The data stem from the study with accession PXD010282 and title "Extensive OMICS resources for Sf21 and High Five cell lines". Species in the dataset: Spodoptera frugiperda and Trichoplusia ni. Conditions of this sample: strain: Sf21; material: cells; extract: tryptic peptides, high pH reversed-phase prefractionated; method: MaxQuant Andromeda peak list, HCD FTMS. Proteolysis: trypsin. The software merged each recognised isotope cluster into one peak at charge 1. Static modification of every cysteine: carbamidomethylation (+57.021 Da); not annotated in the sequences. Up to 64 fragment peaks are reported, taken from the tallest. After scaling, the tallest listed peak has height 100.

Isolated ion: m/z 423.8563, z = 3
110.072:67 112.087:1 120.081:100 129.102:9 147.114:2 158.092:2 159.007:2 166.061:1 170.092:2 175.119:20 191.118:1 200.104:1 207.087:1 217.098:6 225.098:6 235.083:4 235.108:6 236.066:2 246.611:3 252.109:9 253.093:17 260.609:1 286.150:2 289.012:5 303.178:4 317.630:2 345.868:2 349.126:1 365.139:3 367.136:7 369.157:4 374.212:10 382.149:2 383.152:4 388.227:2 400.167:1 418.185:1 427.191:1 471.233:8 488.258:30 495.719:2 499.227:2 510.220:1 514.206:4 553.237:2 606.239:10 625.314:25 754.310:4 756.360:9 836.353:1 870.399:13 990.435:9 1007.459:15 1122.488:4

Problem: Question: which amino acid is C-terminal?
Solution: Arginine, symbol R.

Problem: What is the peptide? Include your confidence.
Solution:
1) FDHNMHNAQR, very high

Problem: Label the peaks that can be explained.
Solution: 110.072 -> Imm-H, 112.087 -> Imm-R-NH3, 120.081 -> Imm-F, 158.092 -> y_1-NH3, 175.119 -> y_1, 200.104 -> internal AQ, 225.098 -> internal DH-CO, 235.108 -> a_2, 252.109 -> internal HN, 253.093 -> internal DH, 286.150 -> y_2-NH3, 303.178 -> y_2, 367.136 -> internal DHN, 374.212 -> y_3, 382.149 -> b_3-H2O, 383.152 -> internal HNM, 400.167 -> b_3, 418.185 -> precursor-NH3³⁺, 427.191 -> y_7-NH3²⁺, 471.233 -> y_4-NH3, 488.258 -> y_4, 495.719 -> y_8-NH3²⁺, 514.206 -> b_4, 553.237 -> y_9-NH3²⁺, 625.314 -> y_5, 756.360 -> y_6, 870.399 -> y_7, 990.435 -> y_8-NH3, 1007.459 -> y_8, 1122.488 -> y_9

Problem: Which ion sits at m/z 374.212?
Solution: Identity of m/z 374.212: y_3 - the last 3 residues (AQR), charge 1+.